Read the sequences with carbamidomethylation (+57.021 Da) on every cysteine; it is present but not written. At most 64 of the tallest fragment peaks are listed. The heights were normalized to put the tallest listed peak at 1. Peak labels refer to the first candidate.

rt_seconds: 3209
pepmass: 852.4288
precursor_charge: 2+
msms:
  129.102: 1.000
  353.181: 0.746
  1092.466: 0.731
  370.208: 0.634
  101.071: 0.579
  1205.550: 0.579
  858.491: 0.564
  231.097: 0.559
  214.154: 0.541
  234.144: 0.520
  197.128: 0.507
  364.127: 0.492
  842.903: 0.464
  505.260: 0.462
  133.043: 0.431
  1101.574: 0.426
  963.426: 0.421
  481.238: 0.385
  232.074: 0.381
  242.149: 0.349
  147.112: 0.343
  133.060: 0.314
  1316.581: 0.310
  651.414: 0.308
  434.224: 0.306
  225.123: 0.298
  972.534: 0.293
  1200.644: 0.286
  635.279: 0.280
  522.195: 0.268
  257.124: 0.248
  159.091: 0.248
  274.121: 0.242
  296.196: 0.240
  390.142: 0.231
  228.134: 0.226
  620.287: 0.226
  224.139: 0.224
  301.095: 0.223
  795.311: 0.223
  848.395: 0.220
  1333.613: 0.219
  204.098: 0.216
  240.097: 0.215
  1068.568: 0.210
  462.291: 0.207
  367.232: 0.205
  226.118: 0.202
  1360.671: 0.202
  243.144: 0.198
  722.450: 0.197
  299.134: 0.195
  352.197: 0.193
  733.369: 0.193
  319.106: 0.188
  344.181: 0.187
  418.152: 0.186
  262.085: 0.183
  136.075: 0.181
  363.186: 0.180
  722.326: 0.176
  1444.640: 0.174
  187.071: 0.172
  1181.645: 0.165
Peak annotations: 129.102 = y1-H2O; 133.043 = immonium C(cam); 147.112 = y1; 231.097 = b2; 344.181 = b3; 462.291 = y4; 858.491 = y8; 972.534 = y9; 1101.574 = y10; 1200.644 = y11; 1360.671 = y12
Assignment: TELCVENPEGLTLTK
Confidence: good
Molecular formula: C72H122N18O27S | Theoretical neutral mass: 1702.8448 Da | Matched intensity: 22% | Cleavages seen: 8 of 14 | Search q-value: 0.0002 | Protein: Guanine nucleotide exchange factor MSS4 (LOC116297844, A0A6P8IA16) | Neutral mass: 1702.843 Da | Stretches of unproven order: T1-E2, P8-L11, T12-T14
Another precursor seems to contribute: QLQQLEDDLDAAESK (2+), giving 234.144 = y2; 242.149 = b2; 363.186 = y3; 370.208 = b3; 434.224 = y4; 505.260 = y5; 620.287 = y6; 733.369 = y7; 848.395 = y8; 963.426 = y9; 1092.466 = y10; 1205.550 = y11; 1333.613 = y12

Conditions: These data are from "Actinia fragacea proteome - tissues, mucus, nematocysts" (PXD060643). The origin of the sample is Actinia fragacea. Conditions of this sample: material: nematocysts; extract: SDT buffer protein extract, trypsin digest. The proteins were cleaved with trypsin. Measured on Q Exactive HF.